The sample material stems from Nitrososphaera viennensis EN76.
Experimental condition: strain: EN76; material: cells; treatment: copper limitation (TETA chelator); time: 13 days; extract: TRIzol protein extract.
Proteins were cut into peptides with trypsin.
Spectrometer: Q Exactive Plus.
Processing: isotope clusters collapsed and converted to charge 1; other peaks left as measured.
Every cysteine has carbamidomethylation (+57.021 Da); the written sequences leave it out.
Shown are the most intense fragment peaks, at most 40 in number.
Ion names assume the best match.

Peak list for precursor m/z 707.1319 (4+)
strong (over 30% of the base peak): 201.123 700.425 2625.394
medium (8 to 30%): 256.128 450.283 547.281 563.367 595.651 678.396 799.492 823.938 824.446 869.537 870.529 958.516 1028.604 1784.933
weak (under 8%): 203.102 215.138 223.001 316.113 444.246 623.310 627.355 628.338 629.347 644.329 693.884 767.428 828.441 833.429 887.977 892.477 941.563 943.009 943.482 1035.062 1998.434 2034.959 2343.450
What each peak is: {"b_2": 201.12, "int(LT)": 215.14, "int(DAE)": 316.11, "b_4": 444.25, "y_3": 450.28, "y_4": 563.37, "y_12++": 629.35, "b_6": 644.33, "y_5": 700.43, "y_6": 799.49, "y_16++": 823.94, "y_16++ isotope": 824.45, "b_8": 828.44, "y_7": 870.53, "y_17++": 892.48, "y_8": 941.56, "y_18++": 943.01, "y_9": 1028.60, "y_20++": 1035.06, "y_25": 2625.39}
Match: TVKDAEIALTHNFGATGASAAVHLFRK 0.99
Chemical formula: C126H201N37O37
Share of listed intensity explained: 70%
Cleavages seen: 16 of 26
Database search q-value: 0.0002
Organism: Nitrososphaera viennensis